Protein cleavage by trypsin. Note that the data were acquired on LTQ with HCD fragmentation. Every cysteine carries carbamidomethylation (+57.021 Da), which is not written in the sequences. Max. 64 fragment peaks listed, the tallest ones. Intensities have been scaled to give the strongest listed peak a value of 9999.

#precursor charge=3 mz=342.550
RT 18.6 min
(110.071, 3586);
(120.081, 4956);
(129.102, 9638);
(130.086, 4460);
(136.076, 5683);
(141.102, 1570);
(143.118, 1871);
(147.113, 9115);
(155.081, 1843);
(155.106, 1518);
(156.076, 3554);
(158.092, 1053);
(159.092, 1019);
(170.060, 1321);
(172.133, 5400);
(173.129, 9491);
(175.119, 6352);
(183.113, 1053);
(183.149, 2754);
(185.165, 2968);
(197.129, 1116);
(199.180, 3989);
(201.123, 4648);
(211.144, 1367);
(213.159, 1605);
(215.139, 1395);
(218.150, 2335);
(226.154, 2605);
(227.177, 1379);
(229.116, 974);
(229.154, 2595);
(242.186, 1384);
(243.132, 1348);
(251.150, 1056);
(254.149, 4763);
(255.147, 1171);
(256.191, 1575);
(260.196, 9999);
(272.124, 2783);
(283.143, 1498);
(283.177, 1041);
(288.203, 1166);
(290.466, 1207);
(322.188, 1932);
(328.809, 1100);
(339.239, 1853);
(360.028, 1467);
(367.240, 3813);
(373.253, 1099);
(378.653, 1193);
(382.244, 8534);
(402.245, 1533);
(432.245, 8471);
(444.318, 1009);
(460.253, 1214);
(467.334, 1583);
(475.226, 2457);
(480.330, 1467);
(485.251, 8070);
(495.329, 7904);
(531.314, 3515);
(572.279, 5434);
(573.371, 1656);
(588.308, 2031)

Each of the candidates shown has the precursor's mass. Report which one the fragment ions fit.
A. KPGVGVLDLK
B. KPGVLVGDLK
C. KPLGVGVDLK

Option B.

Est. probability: 0.99
Fragment matches:
129.102	y1-H2O
130.086	y1-NH3
147.113	y1
183.113	b4-NH3++
226.154	b2
242.186	y2-H2O
254.149	int. PGV
260.196	y2
272.124	int. VGD
283.177	b3
382.244	b4
432.245	y4
467.334	a5
495.329	b5
531.314	y5